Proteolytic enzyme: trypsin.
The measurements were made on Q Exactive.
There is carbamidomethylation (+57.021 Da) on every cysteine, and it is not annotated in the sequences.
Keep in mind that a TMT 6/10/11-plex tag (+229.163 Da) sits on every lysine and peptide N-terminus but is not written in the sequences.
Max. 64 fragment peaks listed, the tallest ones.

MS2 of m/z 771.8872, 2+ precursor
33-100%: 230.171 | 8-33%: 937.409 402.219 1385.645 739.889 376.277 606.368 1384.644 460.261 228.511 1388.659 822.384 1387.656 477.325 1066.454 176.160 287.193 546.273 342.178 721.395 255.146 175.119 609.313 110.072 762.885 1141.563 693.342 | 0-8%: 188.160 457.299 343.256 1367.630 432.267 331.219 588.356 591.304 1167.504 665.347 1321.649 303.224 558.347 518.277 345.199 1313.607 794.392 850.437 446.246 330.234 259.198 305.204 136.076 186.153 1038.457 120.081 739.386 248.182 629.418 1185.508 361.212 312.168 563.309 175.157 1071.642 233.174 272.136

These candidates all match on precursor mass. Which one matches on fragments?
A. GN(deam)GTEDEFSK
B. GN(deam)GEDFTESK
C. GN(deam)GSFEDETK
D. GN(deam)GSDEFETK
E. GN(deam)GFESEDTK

C (GN(deam)GSFEDETK). Match counts for b and y ions: 5 for A, 5 for B, 14 for C, 10 for D and 9 for E.

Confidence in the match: 99%
Annotated peaks: F immonium at 120.081; tag ion at 230.171; a1 at 259.198; b1 at 287.193; y1 at 376.277; b2 at 402.219; y2 at 477.325; a4 at 518.277; b4 at 546.273; y3-H2O at 588.356; y3 at 606.368; a5 at 665.347; b5 at 693.342; y4 at 721.395; p-H2O 2+ at 762.885; a6 at 794.392; b6 at 822.384; y5 at 850.437; b7 at 937.409; a8 at 1038.457; b8 at 1066.454; y8 at 1141.563; b9 at 1167.504